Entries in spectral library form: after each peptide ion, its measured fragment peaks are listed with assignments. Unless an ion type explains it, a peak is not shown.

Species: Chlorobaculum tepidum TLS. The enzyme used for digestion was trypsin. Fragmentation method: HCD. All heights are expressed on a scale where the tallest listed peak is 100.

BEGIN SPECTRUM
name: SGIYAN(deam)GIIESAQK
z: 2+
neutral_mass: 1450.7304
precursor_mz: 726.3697
1. 257.161:29 <y2-H2O+>
2. 258.145:100 <b3+>
3. 275.171:36 <y2+>
4. 346.208:20 <y3+>
5. 399.222:17 <internal N(deam)GII>
6. 433.240:30 <y4+>
7. 562.278:18 <y5+>
8. 675.364:28 <y6+>
9. 845.468:26 <y8+>
10. 960.500:67 <y9+>
11. 1031.535:57 <y10+>
12. 1194.597:33 <y11+>
END SPECTRUM
Posterior probability: 99%